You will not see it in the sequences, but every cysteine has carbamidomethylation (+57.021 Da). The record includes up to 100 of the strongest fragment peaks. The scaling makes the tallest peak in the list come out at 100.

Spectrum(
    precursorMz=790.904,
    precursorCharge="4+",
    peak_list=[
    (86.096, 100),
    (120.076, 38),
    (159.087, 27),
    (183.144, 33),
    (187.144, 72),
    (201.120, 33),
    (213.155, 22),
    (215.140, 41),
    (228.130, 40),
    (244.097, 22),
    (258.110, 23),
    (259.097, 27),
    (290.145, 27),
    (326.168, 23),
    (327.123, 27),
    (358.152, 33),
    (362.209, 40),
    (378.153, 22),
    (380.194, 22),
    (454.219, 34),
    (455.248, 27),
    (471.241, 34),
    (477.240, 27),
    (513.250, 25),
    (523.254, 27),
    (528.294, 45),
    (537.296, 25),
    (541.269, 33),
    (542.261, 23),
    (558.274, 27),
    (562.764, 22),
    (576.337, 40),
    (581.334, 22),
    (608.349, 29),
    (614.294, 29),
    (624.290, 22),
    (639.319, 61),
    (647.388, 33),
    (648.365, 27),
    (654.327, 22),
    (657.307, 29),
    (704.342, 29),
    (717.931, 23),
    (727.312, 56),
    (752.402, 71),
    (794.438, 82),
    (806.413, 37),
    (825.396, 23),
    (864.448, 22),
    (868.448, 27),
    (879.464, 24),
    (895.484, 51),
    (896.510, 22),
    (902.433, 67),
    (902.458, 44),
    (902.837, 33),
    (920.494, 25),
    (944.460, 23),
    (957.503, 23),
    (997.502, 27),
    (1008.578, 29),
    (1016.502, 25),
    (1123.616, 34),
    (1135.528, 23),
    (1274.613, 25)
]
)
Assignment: LVTVDEIGEVEELPLNESADITFATLNTK
Certainty: probable
Chemical formula: C139H226N32O51; Calculated mass: 3159.6075 Da; Intensity explained: 19%; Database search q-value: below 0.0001; Protein's organism: Homo sapiens; Neutral mass: 3159.587 Da; Order not fixed by the main ion series: L1-D5, E6-A19, F23-A24, T25-L26, N27-K29
Identified fragments:
* 86.096 = immonium L/I
* 362.209 = y3+
* 528.294 = b5+
* 576.337 = y5+
* 794.438 = y7+
* 895.484 = y8+
* 1008.578 = y9+
* 1123.616 = y10+

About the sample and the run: Taxon: Homo sapiens. Sample conditions: material: induced pluripotent stem cells; strain: 32R1-P32. The peptides come from proteins digested with trypsin. Tandem mass spectra were obtained on TripleTOF 5600.